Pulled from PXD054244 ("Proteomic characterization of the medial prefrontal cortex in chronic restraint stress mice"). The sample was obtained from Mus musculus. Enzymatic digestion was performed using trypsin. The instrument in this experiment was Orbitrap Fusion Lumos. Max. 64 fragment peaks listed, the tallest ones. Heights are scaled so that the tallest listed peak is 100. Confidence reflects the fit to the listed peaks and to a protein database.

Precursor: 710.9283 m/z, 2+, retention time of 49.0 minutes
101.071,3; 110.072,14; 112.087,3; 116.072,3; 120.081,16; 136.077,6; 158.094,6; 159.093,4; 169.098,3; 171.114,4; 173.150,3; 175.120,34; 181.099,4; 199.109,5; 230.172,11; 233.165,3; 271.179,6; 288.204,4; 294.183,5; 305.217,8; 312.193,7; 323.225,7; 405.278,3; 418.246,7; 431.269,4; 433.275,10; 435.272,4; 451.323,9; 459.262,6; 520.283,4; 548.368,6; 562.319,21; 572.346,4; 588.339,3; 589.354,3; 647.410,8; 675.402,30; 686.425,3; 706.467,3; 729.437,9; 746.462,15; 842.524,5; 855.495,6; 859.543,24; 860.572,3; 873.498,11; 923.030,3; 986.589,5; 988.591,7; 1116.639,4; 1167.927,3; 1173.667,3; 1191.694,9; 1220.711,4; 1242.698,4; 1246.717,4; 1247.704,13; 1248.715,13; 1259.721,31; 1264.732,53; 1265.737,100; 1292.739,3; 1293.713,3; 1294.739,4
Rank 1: (+304.21)-QELPTLFLR 99%
Elemental formula: C60[13C]7H110N14[15N]2O17
Precursor mass error: +0.7 ppm
Cleavages seen: 7 of 8
From protein: Uncharacterized protein (2310061I04Rik, Q3UM69)
Organism: Mus musculus
Measured neutral mass: 1419.842 Da
Order taken from the database: P4-T5
Fragment matches: Q immonium (101.07), R-NH3 immonium (112.09), F immonium (120.08), y1-NH3 (158.09), y1 (175.12), y2-NH3 (271.18), y2 (288.20), int. LPT-H2O (294.18), cleaved tag (305.22), int. LPT (312.19), a1 (405.28), y3-NH3 (418.25), b1 (433.28), y3 (435.27), int. PTLF (459.26), b2 (562.32), int. PTLFL (572.35), a3 (647.41), b3 (675.40), y6-NH3 (729.44), y6 (746.46), y7-NH3 (842.52), b5-H2O (855.50), y7 (859.54), b5 (873.50), b6 (986.59), y8 (988.59), b7-NH3 (1116.64)